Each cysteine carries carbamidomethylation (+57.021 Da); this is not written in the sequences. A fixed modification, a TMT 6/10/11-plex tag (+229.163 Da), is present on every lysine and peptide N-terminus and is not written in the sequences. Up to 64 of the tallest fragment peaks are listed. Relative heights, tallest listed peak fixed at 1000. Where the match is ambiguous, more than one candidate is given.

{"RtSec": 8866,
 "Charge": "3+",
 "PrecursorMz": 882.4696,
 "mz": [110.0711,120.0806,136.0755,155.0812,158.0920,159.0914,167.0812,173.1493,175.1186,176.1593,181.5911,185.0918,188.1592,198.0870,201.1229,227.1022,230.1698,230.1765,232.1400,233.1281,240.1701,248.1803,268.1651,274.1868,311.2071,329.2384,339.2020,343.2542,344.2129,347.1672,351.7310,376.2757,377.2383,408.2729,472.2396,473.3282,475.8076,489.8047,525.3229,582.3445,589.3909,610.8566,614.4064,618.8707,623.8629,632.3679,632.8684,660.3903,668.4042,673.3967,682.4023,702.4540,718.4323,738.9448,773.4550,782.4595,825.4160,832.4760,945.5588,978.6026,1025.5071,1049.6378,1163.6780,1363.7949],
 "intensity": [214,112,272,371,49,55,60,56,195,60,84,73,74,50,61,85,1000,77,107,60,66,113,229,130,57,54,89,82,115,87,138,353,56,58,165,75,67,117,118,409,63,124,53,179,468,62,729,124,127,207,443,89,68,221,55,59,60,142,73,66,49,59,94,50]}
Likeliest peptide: KDLYANTVLSGGTTMYPGIAD
Confidence: 99%
PTMs: only the fixed ones | Calculated monoisotopic mass: 2644.3824 Da | Precursor error: +1.7 ppm | Bonds covered: 10 of 20 | Measured neutral mass: 2644.387 Da | Peptide ends: one end was not made by the enzyme | Residues whose order the peaks leave open: K1-D2, G11-Y16, P17-D21
Peaks accounted for: 472.2396 -> y_5 | 702.4540 -> b_2 | 351.7310 -> b_2^2 | 408.2729 -> b_3^2 | 978.6026 -> b_4 | 489.8047 -> b_4^2 | 1049.6378 -> b_5 | 525.3229 -> b_5^2 | 1163.6780 -> b_6 | 582.3445 -> b_6^2 | 632.8684 -> b_7^2 | 1363.7949 -> b_8 | 682.4023 -> b_8^2 | 738.9448 -> b_9^2 | 782.4595 -> b_10^2 | 623.8629 -> b_7-18^2 | 673.3967 -> b_8-18^2 | 773.4550 -> b_10-18^2 | 155.0812 -> internal-PG | 201.1229 -> internal-TV | 268.1651 -> internal-PGI | 339.2020 -> internal-PGIA | 136.0755 -> Y immonium | 230.1698 -> intact tag

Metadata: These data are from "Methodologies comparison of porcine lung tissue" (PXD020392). Sampled organism(s): Sus scrofa domesticus. Sample conditions: material: lung tissue; tmt mix: control and hydrogen sulfide inhalation lung samples; fraction: fraction 4. Digestion protease: trypsin. The spectra come from Orbitrap Fusion Lumos, and fragmentation was by HCD.